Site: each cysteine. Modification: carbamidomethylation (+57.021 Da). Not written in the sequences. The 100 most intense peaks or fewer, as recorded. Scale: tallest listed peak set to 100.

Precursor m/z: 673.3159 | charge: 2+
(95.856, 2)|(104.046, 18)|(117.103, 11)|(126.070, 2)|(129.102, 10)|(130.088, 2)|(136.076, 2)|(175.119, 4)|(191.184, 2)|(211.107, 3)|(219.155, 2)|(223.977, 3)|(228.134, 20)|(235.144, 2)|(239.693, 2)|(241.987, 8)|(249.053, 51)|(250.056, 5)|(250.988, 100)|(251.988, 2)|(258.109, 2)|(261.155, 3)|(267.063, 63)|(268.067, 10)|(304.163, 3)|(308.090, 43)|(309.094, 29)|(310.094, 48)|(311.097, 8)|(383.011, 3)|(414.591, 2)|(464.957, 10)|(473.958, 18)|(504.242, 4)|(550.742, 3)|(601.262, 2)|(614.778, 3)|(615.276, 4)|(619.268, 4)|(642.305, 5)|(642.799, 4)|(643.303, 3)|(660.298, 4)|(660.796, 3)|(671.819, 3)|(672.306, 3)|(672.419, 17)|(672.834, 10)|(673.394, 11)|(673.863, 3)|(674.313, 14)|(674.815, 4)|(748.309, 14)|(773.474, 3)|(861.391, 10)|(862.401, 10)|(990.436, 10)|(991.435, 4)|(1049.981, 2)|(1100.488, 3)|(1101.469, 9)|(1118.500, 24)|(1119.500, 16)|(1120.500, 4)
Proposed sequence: VQQELEDAEER (confidence 99%)
Calculated monoisotopic mass: 1344.6157 Da
Precursor error: +1.1 ppm
Share of listed intensity explained: 22%
Bonds covered: 8 of 10
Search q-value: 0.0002
Precursor neutral mass: 1344.617 Da
Order not fixed by the main ion series: V1-Q2, A8-E9
Fragment matches: {"175.119": "y1", "304.163": "y2", "504.242": "y4", "619.268": "y5", "748.309": "y6", "861.391": "y7", "990.436": "y8", "1118.500": "y9", "228.134": "b2", "601.262": "y5-H2O", "1100.488": "y9-H2O", "1101.469": "y9-NH3", "550.742": "y9-H2O++", "614.778": "y10-H2O++", "211.107": "b2-NH3", "615.276": "y10-H2O++ isotope", "862.401": "y7 isotope", "991.435": "y8 isotope", "1119.500": "y9 isotope", "1120.500": "y9 2nd isotope"}

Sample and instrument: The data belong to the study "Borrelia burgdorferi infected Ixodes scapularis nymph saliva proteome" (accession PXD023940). Conditions of this sample: organism: Ixodes scapularis; material: saliva. The protein sample was treated with trypsin for digestion. Acquisition instrument: Q Exactive.